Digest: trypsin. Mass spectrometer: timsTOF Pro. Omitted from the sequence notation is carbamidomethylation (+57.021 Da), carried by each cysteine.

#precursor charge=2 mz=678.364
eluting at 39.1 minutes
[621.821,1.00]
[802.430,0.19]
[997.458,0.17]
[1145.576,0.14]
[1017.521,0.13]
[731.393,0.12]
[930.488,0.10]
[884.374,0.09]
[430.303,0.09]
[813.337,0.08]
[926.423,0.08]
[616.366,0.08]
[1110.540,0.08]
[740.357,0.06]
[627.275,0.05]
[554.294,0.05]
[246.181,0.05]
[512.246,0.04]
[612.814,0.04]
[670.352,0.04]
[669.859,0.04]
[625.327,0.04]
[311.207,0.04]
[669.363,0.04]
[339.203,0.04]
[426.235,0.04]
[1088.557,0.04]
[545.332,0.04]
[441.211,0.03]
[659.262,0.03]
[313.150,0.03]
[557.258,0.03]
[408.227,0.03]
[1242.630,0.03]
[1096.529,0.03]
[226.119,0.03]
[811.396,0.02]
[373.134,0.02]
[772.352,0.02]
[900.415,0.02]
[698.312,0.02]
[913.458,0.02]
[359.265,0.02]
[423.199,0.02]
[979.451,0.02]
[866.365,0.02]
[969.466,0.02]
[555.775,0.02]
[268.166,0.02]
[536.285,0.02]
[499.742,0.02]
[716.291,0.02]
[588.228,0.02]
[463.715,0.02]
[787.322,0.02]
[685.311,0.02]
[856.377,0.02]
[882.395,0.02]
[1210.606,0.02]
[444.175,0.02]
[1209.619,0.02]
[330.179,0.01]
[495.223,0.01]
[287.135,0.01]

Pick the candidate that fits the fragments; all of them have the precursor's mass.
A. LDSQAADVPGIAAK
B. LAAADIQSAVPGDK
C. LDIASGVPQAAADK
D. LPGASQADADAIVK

The answer is D.

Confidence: 0.99
Ions assigned:
| m/z | ion |
|---|---|
| 246.181 | y2 |
| 359.265 | y3 |
| 430.303 | y4 |
| 545.332 | y5 |
| 616.366 | y6 |
| 731.393 | y7 |
| 802.430 | y8 |
| 930.488 | y9 |
| 1017.521 | y10 |
| 1088.557 | y11 |
| 1145.576 | y12 |
| 1242.630 | y13 |
| 621.821 | y13++ |
| 268.166 | b3 |
| 339.203 | b4 |
| 426.235 | b5 |
| 554.294 | b6 |
| 625.327 | b7 |
| 740.357 | b8 |
| 811.396 | b9 |
| 926.423 | b10 |
| 997.458 | b11 |
| 1110.540 | b12 |
| 1209.619 | b13 |
| 913.458 | y9-NH3 |
| 612.814 | y13-H2O++ |
| 408.227 | b5-H2O |
| 536.285 | b6-H2O |
| 979.451 | b11-H2O |
| 311.207 | a4 |
| 969.466 | a11 |
| 669.363 | precursor-H2O++ |
| 226.119 | internal-PGA |
| 287.135 | internal-ASQ |
| 313.150 | internal-PGAS |
| 373.134 | internal-ADAD |
| 441.211 | internal-PGASQ |
| 512.246 | internal-PGASQA |
| 669.859 | precursor-H2O++ 13C |